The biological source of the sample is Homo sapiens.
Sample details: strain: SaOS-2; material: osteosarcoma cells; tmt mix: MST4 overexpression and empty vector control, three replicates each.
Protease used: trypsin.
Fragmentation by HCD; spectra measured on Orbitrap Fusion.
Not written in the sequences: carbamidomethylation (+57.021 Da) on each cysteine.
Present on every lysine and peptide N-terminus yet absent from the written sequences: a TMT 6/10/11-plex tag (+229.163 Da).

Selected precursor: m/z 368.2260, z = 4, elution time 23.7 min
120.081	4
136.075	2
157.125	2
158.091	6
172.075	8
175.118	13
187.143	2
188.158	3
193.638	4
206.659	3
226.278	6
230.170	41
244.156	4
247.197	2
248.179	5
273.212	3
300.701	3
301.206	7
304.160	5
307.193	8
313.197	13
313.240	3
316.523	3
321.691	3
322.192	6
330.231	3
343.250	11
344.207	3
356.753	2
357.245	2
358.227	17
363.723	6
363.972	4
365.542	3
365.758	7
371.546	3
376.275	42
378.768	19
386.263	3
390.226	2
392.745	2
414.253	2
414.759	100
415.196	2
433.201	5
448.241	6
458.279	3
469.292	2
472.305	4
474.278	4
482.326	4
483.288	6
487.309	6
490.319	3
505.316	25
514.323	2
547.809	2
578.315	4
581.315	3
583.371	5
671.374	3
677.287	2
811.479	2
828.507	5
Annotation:
  376.275 y1 +K
  505.316 y2 +E
  321.691 y3++ +H
  193.638 b1++ +R
  300.701 b3++ +LT
  357.245 b4++ +L
  828.507 b5 +D
  414.759 b5++
  483.288 b6++ +H
  547.809 b7++ +E
  365.542 b7+++
  487.309 y2-H2O
  244.156 y2-H2O++
  482.326 b2-NH3
  583.371 b3-NH3
  811.479 b5-NH3
  474.278 b6-H2O++
  363.723 prec-H2O++++
  363.972 prec-NH3++++
  230.170 whole tag
Best match: RLTLDHEK
P(correct): 0.99
Formula: C59[13C]8H114N16[15N]2O18 | Explained intensity: 56% | Bonds covered: 6 of 7 | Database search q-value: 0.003 | Protein: U3 small nucleolar ribonucleoprotein protein MPP10 (MPHOSPH10, O00566) | Position in protein: 457-464